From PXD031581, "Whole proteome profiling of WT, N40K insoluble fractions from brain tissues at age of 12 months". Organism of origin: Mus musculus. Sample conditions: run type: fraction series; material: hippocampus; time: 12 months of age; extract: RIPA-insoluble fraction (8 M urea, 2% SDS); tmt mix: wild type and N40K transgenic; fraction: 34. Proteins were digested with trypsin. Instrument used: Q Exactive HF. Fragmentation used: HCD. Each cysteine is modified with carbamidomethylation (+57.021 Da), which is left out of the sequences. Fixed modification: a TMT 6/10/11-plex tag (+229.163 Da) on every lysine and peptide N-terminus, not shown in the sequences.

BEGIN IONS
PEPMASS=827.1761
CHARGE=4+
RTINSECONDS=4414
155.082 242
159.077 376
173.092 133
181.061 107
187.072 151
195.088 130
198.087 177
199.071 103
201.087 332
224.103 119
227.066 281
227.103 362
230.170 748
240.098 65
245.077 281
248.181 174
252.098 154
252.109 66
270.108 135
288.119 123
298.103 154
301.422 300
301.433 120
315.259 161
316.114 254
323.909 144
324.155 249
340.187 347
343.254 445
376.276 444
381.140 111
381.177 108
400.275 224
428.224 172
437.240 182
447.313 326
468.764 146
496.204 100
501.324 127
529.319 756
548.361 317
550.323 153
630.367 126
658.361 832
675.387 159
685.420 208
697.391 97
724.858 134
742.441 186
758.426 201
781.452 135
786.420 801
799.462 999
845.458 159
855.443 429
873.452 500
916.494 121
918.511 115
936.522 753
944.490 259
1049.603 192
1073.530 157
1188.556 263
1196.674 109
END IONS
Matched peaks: y1 (376.28) | y2 (447.31) | y3 (548.36) | y4 (685.42) | y5 (742.44) | y6 (799.46) | y7 (936.52) | y7^2 (468.76) | y8 (1049.60) | y9 (1196.67) | y13^3 (550.32) | b1 (343.25) | b2 (400.28) | b3 (529.32) | b4 (658.36) | b5 (786.42) | b6 (873.45) | b7 (944.49) | b8 (1073.53) | b9 (1188.56) | y6-H2O (781.45) | y7-H2O (918.51) | b6-H2O (855.44) | a1 (315.26) | a3 (501.32) | a4 (630.37) | a5 (758.43) | a6 (845.46) | a7 (916.49) | int GP (155.08) | int SA (159.08) | int TA (173.09) | int GE (187.07) | int HG (195.09) | int AE (201.09) | int ED-H2O (227.07) | int PE (227.10) | int ED (245.08) | int HGG (252.11) | int DGP (270.11) | int SAE (288.12) | int GEE-H2O (298.10) | int GEE (316.11) | int PPE (324.16) | int PEL (340.19) | int GPPE (381.18) | int PPEL (437.24) | int PPELLF (697.39) | tag ion (230.17)
Best hit: IGEEQSAEDAEDGPPELLFIHGGHTAK
P(correct): 0.99
Other contenders: none found
Mods: only the fixed ones
Molecular formula: C139[13C]8H227N35[15N]2O49
Error: +4.1 ppm
Intensity explained: 87%
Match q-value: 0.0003
Protein: Histone-binding protein RBBP7 (Rbbp7, Q60973)
Residues: 349-375
Taxon: Mus musculus
Precursor neutral mass: 3304.675 Da
Order not shown by the fragments: A10-P14, P15-L18